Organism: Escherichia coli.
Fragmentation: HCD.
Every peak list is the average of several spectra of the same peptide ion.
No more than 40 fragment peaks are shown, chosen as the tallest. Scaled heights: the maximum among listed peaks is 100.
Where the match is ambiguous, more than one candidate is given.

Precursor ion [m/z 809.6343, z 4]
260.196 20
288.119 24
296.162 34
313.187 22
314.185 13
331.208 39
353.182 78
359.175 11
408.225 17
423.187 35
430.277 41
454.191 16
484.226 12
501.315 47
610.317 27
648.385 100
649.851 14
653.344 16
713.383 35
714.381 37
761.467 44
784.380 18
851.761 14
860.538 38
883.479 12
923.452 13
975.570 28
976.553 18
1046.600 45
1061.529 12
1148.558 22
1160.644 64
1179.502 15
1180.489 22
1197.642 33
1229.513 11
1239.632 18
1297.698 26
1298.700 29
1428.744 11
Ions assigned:
ion	m/z
y3	331.208
y4	430.277
y5	501.315
y6	648.385
y7	761.467
y8	860.538
y9	975.570
y10	1046.600
y11	1160.644
y12	1297.698
y13	1428.744
b3	313.187
y3-NH3	314.185
b3-NH3	296.162
b4-NH3	353.182
b5-NH3	484.226
b7-H2O	653.344
b8-H2O	784.380
b22-H2O 2+	1179.502
b23-NH3 2+	1229.513
int(GMLG)	359.175
int(MHNA)	454.191
y12 M+1	1298.700
Rank 1: QALGMLGMHGTYEAN[Deamidated]MTMHNADVIFAVGVR - 80% / QALGMLGMHGTYEANMTMHN[Deamidated]ADVIFAVGVR - 5%
Same sequence; the site is what is uncertain.
From protein: Acetolactate synthase isozyme 3 large subunit (ilvI, P00893); Protein positions: 253-282; Species: Escherichia coli